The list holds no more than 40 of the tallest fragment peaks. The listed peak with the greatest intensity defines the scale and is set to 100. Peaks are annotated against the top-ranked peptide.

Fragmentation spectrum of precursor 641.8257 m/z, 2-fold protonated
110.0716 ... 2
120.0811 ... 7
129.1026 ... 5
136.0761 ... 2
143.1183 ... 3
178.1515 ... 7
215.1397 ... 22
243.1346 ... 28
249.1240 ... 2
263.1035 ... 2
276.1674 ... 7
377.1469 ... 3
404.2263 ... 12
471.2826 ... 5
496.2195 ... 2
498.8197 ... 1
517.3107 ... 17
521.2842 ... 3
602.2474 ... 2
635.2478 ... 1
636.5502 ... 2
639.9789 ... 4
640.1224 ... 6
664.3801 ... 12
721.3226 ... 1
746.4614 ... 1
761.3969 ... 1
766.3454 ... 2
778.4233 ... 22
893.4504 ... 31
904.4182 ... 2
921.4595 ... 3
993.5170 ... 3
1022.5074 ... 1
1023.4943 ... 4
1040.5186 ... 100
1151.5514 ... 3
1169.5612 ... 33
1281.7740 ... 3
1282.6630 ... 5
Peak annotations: 276.1674 = y2 +RT | 404.2263 = y3 +Q | 517.3107 = y4 +I | 664.3801 = y5 +F | 778.4233 = y6 +N | 893.4504 = y7 +D | 1040.5186 = y8 +F | 1169.5612 = y9 +E | 243.1346 = b2 +IE | 766.3454 = b6 | 761.3969 = y6-NH3 | 1022.5074 = y8-H2O | 1023.4943 = y8-NH3 | 1151.5514 = y9-H2O | 602.2474 = b5-NH3 | 215.1397 = a2 | 263.1035 = int FD | 377.1469 = int FDN | 120.0811 = imm. F
Sequence: IEFDNFIQRT, probability 99%
Precursor error: +1.2 ppm; Matched intensity: 83%; Bond coverage: 8 of 9; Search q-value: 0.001; Protein match: Vesicle-trafficking protein SEC22a (SEC22A, Q96IW7); Neutral mass: 1281.637 Da; Stretches of unproven order: R9-T10

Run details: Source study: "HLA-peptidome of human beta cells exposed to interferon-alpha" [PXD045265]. The sample originates from Homo sapiens. Conditions of this sample: strain: ECN90 beta-cell line; material: pancreatic beta cells; treatment: interferon-alpha; fraction: odd HPLC fractions pool. The peptides went into the measurement without being digested by a protease. For these measurements the instrument was Q Exactive HF.